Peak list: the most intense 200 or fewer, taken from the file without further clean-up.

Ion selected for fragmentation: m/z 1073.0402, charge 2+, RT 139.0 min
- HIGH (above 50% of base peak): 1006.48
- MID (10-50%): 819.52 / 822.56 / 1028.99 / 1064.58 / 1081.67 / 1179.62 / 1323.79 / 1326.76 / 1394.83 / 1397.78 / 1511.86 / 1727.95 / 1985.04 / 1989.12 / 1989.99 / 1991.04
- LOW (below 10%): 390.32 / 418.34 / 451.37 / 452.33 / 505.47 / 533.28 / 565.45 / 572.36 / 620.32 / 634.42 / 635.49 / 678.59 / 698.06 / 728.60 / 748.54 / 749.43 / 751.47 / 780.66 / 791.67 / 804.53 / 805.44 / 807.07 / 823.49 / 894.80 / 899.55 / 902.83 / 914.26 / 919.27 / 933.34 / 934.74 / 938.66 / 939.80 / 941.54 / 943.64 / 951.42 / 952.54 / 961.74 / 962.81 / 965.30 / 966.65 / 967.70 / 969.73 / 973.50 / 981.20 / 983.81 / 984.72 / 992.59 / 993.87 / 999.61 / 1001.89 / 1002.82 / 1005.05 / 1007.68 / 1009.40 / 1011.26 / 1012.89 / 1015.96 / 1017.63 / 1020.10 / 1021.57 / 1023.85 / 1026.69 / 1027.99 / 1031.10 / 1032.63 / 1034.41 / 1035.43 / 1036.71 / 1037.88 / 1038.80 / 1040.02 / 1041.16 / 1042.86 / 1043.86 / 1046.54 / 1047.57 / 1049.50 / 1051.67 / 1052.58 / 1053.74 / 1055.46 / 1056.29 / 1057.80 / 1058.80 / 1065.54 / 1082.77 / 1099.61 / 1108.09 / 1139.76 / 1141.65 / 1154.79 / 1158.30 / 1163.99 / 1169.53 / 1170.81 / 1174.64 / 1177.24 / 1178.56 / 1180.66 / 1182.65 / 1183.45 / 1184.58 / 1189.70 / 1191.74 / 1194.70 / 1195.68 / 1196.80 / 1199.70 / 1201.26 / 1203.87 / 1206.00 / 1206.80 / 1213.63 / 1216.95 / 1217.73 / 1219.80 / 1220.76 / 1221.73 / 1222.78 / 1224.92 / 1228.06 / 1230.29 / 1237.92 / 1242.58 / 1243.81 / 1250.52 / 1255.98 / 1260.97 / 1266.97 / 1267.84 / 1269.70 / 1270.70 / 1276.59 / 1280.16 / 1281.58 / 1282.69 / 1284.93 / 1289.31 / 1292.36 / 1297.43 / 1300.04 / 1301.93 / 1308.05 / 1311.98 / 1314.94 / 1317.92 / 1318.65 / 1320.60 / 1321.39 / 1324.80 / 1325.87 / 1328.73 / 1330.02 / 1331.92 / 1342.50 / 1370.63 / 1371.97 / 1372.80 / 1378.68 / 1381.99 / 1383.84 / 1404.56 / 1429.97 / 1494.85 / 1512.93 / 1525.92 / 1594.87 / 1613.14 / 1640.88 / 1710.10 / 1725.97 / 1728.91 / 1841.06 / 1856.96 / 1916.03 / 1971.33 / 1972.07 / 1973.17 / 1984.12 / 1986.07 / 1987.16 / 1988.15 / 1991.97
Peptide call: [+304.2071]-LSENAFDLEAMSMLNR
Certainty: confident, 99%
Molecular formula: C85[13C]7H150N22[15N]2O30S2
Calculated mass: 2144.0567 Da
Precursor error: +4.3 ppm
Explained intensity: 30%
Bond coverage: 12 of 15
Taxon: Homo sapiens
Observed mass: 2144.066 Da
Annotation: 751.47 [y_6+], 822.56 [y_7+], 951.42 [y_8+], 1179.62 [y_10+], 1326.76 [y_11+], 1397.78 [y_12+], 1511.86 [y_13+], 1640.88 [y_14+], 1727.95 [y_15+], 418.34 [b_1+], 505.47 [b_2+], 634.42 [b_3+], 748.54 [b_4+], 819.52 [b_5+], 966.65 [b_6+], 1081.67 [b_7+], 1194.70 [b_8+], 1323.79 [b_9+], 1394.83 [b_10+], 1525.92 [b_11+], 1856.96 [b_14+], 804.53 [y_7-H2O+], 1594.87 [b_12-H2O+], 1725.97 [b_13-H2O+], 938.66 [a_6+], 635.49 [b_3+ isotope], 749.43 [b_4+ isotope], 823.49 [y_7+ isotope], 952.54 [y_8+ isotope], 967.70 [b_6+ isotope], 1082.77 [b_7+ isotope], 1180.66 [y_10+ isotope], 1195.68 [b_8+ isotope], 1324.80 [b_9+ isotope], 1512.93 [y_13+ isotope], 1728.91 [y_15+ isotope]

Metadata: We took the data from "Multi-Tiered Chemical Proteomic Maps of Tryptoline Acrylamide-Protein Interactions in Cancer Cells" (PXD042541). Sample from Homo sapiens. Proteolysis was carried out with trypsin. The experiment used CID for fragmentation. The fragment scans are low resolution (about ±0.5 m/z).